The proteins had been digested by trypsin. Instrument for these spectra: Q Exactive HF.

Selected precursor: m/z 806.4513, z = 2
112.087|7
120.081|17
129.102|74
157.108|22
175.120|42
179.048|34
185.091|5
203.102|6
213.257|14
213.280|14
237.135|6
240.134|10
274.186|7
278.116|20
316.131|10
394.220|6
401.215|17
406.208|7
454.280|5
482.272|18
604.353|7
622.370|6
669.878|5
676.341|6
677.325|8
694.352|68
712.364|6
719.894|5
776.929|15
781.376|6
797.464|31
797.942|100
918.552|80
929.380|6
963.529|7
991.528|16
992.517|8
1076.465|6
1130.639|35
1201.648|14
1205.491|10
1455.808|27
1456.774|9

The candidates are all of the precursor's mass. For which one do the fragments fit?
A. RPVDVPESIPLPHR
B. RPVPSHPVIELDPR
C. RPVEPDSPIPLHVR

RPVEPDSPIPLHVR, labeled C. Ion types: b and y; matched: 2 for A, 2 for B and 10 for C.

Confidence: very strong
Fragment annotation: {"imm R-NH3": 112.087, "y1-H2O": 157.108, "y1": 175.120, "int. SP": 185.091, "b2-NH3": 237.135, "y2": 274.186, "y3-NH3": 394.220, "a4": 454.280, "b4": 482.272, "y5-NH3": 604.353, "b6-H2O": 676.341, "b6-NH3": 677.325, "b6": 694.352, "y13-NH3 2+": 719.894, "b7": 781.376, "precursor-NH3 2+": 797.942, "y8": 918.552, "a9": 963.529, "b9": 991.528, "y10": 1130.639, "b11": 1201.648, "y13": 1455.808}